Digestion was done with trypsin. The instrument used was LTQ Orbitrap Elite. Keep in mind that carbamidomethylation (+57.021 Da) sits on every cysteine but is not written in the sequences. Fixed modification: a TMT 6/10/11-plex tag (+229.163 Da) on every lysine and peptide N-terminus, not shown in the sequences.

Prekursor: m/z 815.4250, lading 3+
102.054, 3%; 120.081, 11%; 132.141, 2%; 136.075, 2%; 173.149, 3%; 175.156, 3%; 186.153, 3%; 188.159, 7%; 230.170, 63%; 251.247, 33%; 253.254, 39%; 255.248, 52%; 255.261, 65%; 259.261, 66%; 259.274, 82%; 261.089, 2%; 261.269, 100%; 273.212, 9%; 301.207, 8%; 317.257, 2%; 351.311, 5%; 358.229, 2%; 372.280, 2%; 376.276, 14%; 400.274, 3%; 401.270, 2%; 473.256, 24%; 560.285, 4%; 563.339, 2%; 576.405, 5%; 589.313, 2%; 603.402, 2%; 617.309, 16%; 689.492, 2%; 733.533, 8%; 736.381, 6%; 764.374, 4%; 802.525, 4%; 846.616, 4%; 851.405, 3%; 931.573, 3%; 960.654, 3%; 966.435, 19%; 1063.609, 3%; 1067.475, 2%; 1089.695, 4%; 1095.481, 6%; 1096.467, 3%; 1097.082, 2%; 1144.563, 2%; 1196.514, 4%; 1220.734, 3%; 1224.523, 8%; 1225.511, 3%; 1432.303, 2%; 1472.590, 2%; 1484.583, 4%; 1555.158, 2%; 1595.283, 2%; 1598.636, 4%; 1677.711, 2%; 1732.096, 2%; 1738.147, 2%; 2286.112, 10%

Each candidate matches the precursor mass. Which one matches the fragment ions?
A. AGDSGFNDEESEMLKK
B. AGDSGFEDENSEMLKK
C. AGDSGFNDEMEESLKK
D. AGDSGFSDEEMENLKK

Answer: D
Tally of matched b and y ions: 10 for A, 10 for B, 10 for C and 18 for D.

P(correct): 99%
Ions assigned:
ion	m/z
imm E	102.054
imm F	120.081
cleaved tag	230.170
a1	273.212
b1	301.207
b2	358.229
y1	376.276
b3	473.256
b4	560.285
a5	589.313
b5	617.309
y2	733.533
a6	736.381
b6	764.374
y3	846.616
b7	851.405
y4	960.654
b8	966.435
y5	1089.695
b9	1095.481
y6	1220.734
b10	1224.523
b12	1484.583
b13	1598.636